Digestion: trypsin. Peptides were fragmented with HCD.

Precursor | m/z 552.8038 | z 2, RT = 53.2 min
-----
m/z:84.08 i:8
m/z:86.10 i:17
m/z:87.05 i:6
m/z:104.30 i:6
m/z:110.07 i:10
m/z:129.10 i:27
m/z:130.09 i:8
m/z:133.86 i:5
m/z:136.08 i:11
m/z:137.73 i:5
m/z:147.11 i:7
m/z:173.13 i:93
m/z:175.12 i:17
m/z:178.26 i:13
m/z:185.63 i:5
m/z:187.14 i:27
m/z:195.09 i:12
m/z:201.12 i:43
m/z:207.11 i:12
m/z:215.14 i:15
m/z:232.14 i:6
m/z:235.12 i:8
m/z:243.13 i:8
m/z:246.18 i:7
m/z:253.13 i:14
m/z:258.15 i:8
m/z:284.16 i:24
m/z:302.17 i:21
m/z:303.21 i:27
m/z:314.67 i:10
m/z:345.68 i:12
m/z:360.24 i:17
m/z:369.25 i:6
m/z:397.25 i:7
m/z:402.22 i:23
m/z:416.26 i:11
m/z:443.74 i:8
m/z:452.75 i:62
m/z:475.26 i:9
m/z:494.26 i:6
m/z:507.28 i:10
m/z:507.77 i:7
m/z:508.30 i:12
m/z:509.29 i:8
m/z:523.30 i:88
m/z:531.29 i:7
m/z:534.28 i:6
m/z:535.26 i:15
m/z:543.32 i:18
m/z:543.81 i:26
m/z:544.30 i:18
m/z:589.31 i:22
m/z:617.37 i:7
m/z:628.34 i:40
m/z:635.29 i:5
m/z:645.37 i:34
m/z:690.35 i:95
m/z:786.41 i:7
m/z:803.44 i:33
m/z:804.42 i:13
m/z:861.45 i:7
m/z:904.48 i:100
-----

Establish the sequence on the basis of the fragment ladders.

Charge 2+ and m/z 552.8038 put the neutral mass of the precursor at 1103.593 Da.

y fragments, read from the C-terminus, starting with one water and one proton (19.018):
y1 175.12: +156.10 = R
y2 232.14: +57.02 = G
y3 360.24: +128.10 = K
y4 475.26: +115.02 = D
y5 589.31: +114.05 = N
y6 690.35: +101.04 = T
y7 803.44: +113.09 = L/I
y8 904.48: +101.04 = T
Final y -> MH+: 200.12 = a gap consistent with L/I + S, or T + V

b series (read from the N-terminus; start 1.007, a proton):
b2 201.12: +200.11 = a gap consistent with L/I + S, or T + V
b3 302.17: +101.05 = T

Sequence with mass gaps: [gap 200.11]TLTNDKGR. L = Leu or Ile.

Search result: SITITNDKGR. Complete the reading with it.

200.11 Da is SI, whose residues add up to 200.116.
Its calculated mass is 1103.593 Da, and the precursor gives 1103.593.

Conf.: firm
Assignments: 904.48 y8, 690.35 y6, 173.13 a2, 452.75 y8^2+, 201.12 b2, 803.44 y7, 187.14 int. IT-28, 284.16 b3-18, 402.22 y7^2+, 589.31 y5, 302.17 b3, 86.10 immonium L/I, 175.12 y1, 360.24 y3, 215.14 int. IT, 345.68 y6^2+, 475.26 y4, 443.74 y8-18^2+, 84.08 immonium K-17, 509.29 y9^2+, 397.25 b4-18, 786.41 y7-17, 232.14 y2, 87.05 immonium N